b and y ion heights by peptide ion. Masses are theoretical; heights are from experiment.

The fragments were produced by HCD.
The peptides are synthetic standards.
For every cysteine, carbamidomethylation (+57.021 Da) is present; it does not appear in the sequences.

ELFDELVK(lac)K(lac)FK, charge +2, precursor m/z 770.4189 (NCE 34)
[
147.113 / 33 (y1+)
243.134 / 76 (b2+)
294.181 / 23 (y2+)
494.297 / 65 (y3+)
505.229 / 14 (b4+)
694.413 / 100 (y4+)
793.482 / 78 (y5+)
906.566 / 41 (y6+)
1035.609 / 34 (y7+)
1150.635 / 48 (y8+)
1297.704 / 46 (y9+)
]

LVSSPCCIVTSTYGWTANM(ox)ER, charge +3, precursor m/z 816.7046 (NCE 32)
[
175.119 / 29 (y1+)
213.160 / 100 (b2+)
283.124 / 12 (y4++)
300.192 / 15 (b3+)
304.162 / 13 (y2+)
451.197 / 8 (y3+)
462.206 / 42 (y7++)
484.277 / 8 (b5+)
565.240 / 33 (y4+)
636.277 / 55 (y5+)
737.325 / 83 (y6+)
902.903 / 4 (y15++)
923.404 / 21 (y7+)
980.425 / 92 (y8+)
1031.445 / 11 (y17++)
1143.489 / 15 (y9+)
1244.536 / 5 (y10+)
1331.568 / 14 (y11+)
1432.616 / 8 (y12+)
1531.685 / 3 (y13+)
]

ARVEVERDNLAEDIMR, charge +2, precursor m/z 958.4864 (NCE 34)
[
175.119 / 100 (y1+)
419.243 / 70 (y3+)
456.257 / 18 (b4+)
534.270 / 23 (y4+)
684.367 / 21 (b6+)
749.368 / 36 (b13++)
840.469 / 17 (b7+)
871.431 / 24 (b15++)
955.496 / 23 (b8+)
961.477 / 37 (y8+)
1076.504 / 26 (y9+)
1741.854 / 14 (b15+)
]

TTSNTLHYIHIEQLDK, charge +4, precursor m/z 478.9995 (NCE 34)
[
147.113 / 100 (y1+)
203.103 / 38 (b2+)
262.140 / 57 (y2+)
375.224 / 37 (y3+)
432.563 / 27 (y10+++)
441.738 / 56 (y7++)
503.282 / 24 (y4+)
570.965 / 14 (y14+++)
579.811 / 26 (y9++)
632.325 / 75 (y5+)
648.341 / 97 (y10++)
704.883 / 22 (y11++)
745.409 / 74 (y6+)
755.407 / 30 (y12++)
812.428 / 23 (y13++)
855.944 / 12 (y14++)
882.468 / 65 (y7+)
995.552 / 49 (y8+)
1158.615 / 49 (y9+)
1295.674 / 11 (y10+)
]

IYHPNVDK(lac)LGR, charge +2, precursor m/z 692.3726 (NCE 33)
[
175.119 / 4 (y1+)
232.140 / 1 (y2+)
277.155 / 1 (b2+)
345.224 / 1 (y3+)
414.214 / 30 (b3+)
485.769 / 9 (y8++)
545.341 / 8 (y4+)
554.299 / 13 (y9++)
635.831 / 1 (y10++)
660.367 / 4 (y5+)
759.436 / 4 (y6+)
839.405 / 1 (b7+)
873.479 / 8 (y7+)
970.532 / 100 (y8+)
1107.591 / 7 (y9+)
]

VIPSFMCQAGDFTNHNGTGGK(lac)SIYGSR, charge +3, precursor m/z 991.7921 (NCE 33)
[
175.119 / 35 (y1+)
213.160 / 30 (b2+)
262.151 / 9 (y2+)
319.172 / 35 (y3+)
482.236 / 52 (y4+)
595.320 / 15 (y5+)
682.352 / 44 (y6+)
703.345 / 26 (y13++)
760.366 / 7 (y14++)
810.890 / 12 (y15++)
882.468 / 9 (y7+)
884.424 / 32 (y16++)
939.489 / 22 (y8+)
941.938 / 9 (y17++)
970.448 / 56 (y18++)
996.511 / 50 (y9+)
1005.967 / 62 (y19++)
1069.996 / 15 (y20++)
1097.559 / 27 (y10+)
1154.580 / 100 (y11+)
1268.623 / 100 (y12+)
1405.682 / 31 (y13+)
1519.725 / 18 (y14+)
1620.772 / 11 (y15+)
1767.841 / 13 (y16+)
1939.889 / 9 (y18+)
]

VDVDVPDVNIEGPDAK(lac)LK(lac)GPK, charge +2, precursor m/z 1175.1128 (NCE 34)
[
147.113 / 12 (y1+)
215.103 / 100 (b2+)
244.166 / 15 (y2+)
301.187 / 30 (y3+)
314.171 / 25 (b3+)
429.198 / 81 (b4+)
501.303 / 38 (y4+)
614.387 / 34 (y5+)
885.540 / 24 (y7+)
1097.620 / 29 (y9+)
1154.642 / 73 (y10+)
1283.684 / 41 (y11+)
1396.768 / 21 (y12+)
1510.811 / 16 (y13+)
1821.959 / 17 (y16+)
]

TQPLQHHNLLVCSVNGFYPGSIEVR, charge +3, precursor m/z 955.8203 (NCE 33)
[
175.119 / 31 (y1+)
230.114 / 26 (b2+)
274.187 / 18 (y2+)
478.738 / 19 (b8++)
591.823 / 37 (b10++)
641.357 / 31 (b11++)
757.420 / 100 (y7+)
920.484 / 45 (y8+)
1067.552 / 24 (y9+)
1124.573 / 48 (y10+)
1238.616 / 66 (y11+)
1318.674 / 19 (y23++)
1337.685 / 14 (y12+)
1584.748 / 18 (y14+)
]

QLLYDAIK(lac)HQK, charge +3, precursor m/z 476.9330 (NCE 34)
[
147.113 / 42 (y1+)
242.150 / 10 (b2+)
275.171 / 22 (y2+)
306.677 / 8 (y4++)
363.219 / 16 (y5++)
398.737 / 30 (y6++)
412.230 / 77 (y3+)
456.251 / 41 (y7++)
537.783 / 50 (y8++)
594.325 / 15 (y9++)
612.346 / 100 (y4+)
725.430 / 40 (y5+)
796.468 / 39 (y6+)
911.495 / 64 (y7+)
1074.558 / 14 (y8+)
]

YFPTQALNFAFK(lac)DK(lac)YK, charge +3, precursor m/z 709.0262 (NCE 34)
[
147.113 / 15 (y1+)
310.176 / 16 (y2+)
311.139 / 14 (b2+)
413.221 / 5 (y5++)
486.755 / 17 (y6++)
510.292 / 28 (y3+)
625.319 / 79 (y4+)
708.335 / 20 (b6+)
825.435 / 53 (y5+)
935.462 / 10 (b8+)
972.504 / 100 (y6+)
1043.541 / 52 (y7+)
1190.609 / 20 (y8+)
1304.652 / 13 (y9+)
]

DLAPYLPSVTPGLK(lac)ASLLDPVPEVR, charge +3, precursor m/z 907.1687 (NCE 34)
[
175.119 / 8 (y1+)
229.118 / 13 (b2+)
274.187 / 13 (y2+)
300.155 / 5 (b3+)
348.706 / 1 (y6++)
397.208 / 3 (b4+)
500.283 / 22 (y4+)
560.271 / 5 (b5+)
599.351 / 2 (y5+)
673.356 / 5 (b6+)
696.404 / 100 (y6+)
698.396 / 6 (y12++)
770.408 / 1 (b7+)
811.431 / 17 (y7+)
831.975 / 2 (y15++)
924.515 / 14 (y8+)
956.509 / 1 (b9+)
1037.599 / 4 (y9+)
1057.556 / 1 (b10+)
1124.631 / 10 (y10+)
1195.668 / 10 (y11+)
1324.715 / 1 (b13+)
1395.784 / 3 (y12+)
1565.890 / 2 (y14+)
1662.943 / 6 (y15+)
1763.990 / 1 (y16+)
]

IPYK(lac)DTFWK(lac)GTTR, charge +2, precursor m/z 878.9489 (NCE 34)
[
175.119 / 43 (y1+)
211.144 / 22 (b2+)
276.167 / 7 (y2+)
374.207 / 7 (b3+)
377.214 / 6 (y3+)
434.236 / 40 (y4+)
574.324 / 3 (b4+)
634.352 / 31 (y5+)
689.350 / 5 (b5+)
820.431 / 46 (y6+)
822.407 / 15 (y12++)
967.500 / 38 (y7+)
1068.547 / 67 (y8+)
1183.574 / 100 (y9+)
1383.690 / 67 (y10+)
1546.754 / 49 (y11+)
1643.806 / 10 (y12+)
]